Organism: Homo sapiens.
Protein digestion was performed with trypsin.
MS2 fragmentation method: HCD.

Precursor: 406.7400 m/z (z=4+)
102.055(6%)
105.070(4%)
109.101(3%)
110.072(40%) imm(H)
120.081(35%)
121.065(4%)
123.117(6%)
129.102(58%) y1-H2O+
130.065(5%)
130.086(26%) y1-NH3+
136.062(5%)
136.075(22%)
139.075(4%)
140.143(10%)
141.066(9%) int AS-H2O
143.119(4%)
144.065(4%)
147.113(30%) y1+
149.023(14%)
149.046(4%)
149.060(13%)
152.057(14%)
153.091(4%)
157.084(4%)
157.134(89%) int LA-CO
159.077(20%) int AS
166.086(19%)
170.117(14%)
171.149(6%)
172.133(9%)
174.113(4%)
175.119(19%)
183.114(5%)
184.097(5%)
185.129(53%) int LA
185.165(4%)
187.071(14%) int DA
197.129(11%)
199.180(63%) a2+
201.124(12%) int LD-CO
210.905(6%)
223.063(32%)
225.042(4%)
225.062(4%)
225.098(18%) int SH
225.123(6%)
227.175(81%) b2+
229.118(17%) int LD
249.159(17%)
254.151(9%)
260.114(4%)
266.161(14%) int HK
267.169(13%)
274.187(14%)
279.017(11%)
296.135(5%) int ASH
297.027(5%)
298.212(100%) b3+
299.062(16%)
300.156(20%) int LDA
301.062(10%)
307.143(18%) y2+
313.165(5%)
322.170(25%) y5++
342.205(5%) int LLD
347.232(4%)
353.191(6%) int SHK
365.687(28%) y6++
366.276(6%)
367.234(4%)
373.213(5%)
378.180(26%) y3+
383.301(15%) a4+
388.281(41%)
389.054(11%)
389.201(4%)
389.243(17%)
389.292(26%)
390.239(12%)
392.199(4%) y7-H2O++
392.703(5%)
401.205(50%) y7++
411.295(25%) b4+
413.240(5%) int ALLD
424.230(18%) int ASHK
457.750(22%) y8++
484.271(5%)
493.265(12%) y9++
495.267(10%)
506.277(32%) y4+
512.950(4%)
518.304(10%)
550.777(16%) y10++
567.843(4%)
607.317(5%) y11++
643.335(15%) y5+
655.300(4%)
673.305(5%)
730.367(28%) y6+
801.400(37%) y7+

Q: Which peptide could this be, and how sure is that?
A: LLALLDALASHKAC[+57.0215]K (confidence 90%)

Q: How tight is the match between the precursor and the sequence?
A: The expected m/z is 406.7367, making the error +8.0 ppm.

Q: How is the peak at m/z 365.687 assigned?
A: For m/z 365.687, the assignment is y6++: the last 6 residues (SHKACK), charge 2+.